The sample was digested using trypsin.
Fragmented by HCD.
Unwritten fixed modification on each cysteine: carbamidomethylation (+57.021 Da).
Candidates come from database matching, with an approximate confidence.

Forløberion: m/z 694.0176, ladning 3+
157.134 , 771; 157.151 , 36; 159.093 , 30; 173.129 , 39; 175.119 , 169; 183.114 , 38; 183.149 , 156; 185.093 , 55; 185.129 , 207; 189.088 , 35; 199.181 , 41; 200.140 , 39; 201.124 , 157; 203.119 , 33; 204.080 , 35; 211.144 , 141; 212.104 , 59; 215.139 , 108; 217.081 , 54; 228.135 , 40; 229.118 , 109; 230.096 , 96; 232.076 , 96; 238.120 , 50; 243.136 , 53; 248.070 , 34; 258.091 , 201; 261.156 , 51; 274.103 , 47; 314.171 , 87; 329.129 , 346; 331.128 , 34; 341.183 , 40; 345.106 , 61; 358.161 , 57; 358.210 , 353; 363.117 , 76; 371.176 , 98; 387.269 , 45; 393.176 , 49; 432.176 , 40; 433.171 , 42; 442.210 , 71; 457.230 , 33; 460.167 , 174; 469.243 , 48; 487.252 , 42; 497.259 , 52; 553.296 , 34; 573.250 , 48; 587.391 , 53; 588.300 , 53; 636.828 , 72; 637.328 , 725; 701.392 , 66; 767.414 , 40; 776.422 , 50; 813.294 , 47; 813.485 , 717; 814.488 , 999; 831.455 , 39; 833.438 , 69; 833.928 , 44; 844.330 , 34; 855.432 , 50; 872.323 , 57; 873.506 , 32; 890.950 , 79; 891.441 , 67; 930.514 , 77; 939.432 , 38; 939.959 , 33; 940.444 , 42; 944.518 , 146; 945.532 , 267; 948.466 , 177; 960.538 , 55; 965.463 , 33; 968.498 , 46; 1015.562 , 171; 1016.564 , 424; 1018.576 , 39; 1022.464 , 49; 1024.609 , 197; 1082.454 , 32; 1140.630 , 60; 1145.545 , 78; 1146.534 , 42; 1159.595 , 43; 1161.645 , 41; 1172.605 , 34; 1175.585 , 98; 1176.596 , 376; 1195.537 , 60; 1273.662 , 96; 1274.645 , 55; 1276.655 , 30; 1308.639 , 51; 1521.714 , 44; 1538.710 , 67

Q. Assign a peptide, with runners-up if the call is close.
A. ALDDNFQDHPILLTEPNK
Estimated probability: 0.99
Next best: none in contention

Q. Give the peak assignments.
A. a2 at 157.134, y3 at 358.210, b2 at 185.129, y9 at 1024.609, y16++ at 948.466, y15++ at 890.950, y14++ at 833.438, y6 at 701.392, internal DDN at 345.106, y5 at 588.300, y2 at 261.156, y13++ at 776.422, y4-H2O at 469.243, y4 at 487.252, y3-NH3 at 341.183, y13-H2O++ at 767.414, y16-NH3++ at 939.959